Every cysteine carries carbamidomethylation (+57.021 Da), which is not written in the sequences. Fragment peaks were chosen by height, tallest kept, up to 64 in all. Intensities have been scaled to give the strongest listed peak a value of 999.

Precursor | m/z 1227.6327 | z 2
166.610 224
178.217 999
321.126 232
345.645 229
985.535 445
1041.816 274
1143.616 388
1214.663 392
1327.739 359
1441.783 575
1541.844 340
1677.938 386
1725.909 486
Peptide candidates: {"SYLGPQMHVNLASAPLLEQVMR": 0.90}
PTMs: none | Elemental formula: C108H176N30O31S2 | Theoretical neutral mass: 2453.2559 Da | Precursor mass error: -2.1 ppm | Share of listed intensity explained: 48% | Organism: Homo sapiens | Cleavage: one end was not made by the enzyme | Order not fixed by the main ion series: S1-M7, H8-V9, S13-A14, P15-R22
Ion assignments: 985.535 y(8) | 1143.616 y(10) | 1214.663 y(11) | 1327.739 y(12) | 1441.783 y(13) | 1677.938 y(15)

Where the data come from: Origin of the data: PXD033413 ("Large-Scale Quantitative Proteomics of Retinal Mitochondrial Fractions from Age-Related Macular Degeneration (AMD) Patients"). organism=Homo sapiens. Recorded for this sample: material: retinal pigment epithelium, organelle-enriched fraction; clinical group: no AMD (Minnesota Grading System stage 1). The sample was digested using trypsin. Acquisition instrument: Orbitrap Fusion Lumos.